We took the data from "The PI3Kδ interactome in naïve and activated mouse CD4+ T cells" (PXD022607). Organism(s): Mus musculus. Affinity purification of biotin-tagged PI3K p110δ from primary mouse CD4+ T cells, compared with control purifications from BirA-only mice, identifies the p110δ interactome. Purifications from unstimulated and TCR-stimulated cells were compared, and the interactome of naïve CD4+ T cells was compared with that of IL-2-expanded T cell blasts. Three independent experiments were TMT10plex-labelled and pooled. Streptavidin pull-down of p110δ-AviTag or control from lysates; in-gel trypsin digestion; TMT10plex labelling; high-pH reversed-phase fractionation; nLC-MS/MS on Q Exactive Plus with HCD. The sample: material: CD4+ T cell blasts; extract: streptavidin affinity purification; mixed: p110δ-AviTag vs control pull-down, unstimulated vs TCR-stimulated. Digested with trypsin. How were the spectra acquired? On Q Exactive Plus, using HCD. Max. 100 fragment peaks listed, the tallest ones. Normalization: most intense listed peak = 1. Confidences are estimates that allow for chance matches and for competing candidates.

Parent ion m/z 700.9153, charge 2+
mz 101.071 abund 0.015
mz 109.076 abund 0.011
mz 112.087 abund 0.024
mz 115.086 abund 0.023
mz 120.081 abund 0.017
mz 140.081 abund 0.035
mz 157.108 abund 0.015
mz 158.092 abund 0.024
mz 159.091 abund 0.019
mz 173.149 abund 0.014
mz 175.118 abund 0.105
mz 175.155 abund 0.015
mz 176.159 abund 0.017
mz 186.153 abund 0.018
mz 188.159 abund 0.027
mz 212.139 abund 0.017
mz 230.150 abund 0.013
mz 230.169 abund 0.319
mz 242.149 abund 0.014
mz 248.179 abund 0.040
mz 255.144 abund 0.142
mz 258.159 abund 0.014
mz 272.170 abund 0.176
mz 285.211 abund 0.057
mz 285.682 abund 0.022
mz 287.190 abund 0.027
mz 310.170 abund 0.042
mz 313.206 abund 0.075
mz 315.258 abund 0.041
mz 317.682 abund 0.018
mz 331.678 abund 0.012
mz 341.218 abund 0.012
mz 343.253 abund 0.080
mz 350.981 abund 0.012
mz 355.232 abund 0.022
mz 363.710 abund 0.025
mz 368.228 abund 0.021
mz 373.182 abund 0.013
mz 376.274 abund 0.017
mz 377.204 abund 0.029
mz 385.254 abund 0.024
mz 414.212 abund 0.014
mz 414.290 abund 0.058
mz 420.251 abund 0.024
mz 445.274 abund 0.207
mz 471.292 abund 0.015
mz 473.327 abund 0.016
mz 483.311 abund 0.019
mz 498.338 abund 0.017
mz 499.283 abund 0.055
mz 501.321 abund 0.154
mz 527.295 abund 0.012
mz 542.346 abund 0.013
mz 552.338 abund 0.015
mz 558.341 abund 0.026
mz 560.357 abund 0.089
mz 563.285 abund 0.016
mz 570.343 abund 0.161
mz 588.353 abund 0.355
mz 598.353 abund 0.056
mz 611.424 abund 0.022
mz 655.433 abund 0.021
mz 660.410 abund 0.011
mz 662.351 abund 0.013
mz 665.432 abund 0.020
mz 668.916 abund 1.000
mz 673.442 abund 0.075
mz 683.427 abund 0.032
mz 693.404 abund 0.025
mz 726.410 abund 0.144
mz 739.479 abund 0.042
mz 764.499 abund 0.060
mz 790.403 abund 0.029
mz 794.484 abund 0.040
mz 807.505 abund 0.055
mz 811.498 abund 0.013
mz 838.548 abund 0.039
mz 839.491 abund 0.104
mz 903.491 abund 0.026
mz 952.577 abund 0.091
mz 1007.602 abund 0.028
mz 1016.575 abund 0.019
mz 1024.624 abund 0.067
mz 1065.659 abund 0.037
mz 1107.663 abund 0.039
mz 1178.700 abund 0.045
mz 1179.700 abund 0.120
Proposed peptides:
  (tmt)-M(ox)WVQLLIPR 99%
Chemical formula: C63[13C]4H110N15[15N]O14S
Calculated mass: 1399.8213 Da
Precursor error: -3.7 ppm
From protein: Proteasome activator complex subunit 3 (Psme3, P61290)
Protein's organism: Mus musculus
Residues the ladder does not order: none
Ions assigned:
* 668.916 = precursor-CH4SO++
* 230.169 = intact tag
* 272.170 = y2
* 726.410 = b4-CH4SO
* 255.144 = y2-NH3
* 175.118 = y1
* 839.491 = b5-CH4SO
* 952.577 = b6-CH4SO
* 1024.624 = y8
* 598.353 = b3-CH4SO
* 499.283 = b2-CH4SO
* 739.479 = y6
* 838.548 = y7
* 1065.659 = b7-CH4SO
* 377.204 = b1
* 790.403 = b4
* 1007.602 = y8-NH3
* 903.491 = b5
* 158.092 = y1-NH3
* 112.087 = imm. R-NH3
* 385.254 = y3
* 611.424 = y5
* 368.228 = y3-NH3
* 159.091 = imm. W
* 1016.575 = b6
* 498.338 = y4
* 563.285 = b2
* 157.108 = y1-H2O
* 101.071 = imm. Q
* 662.351 = b3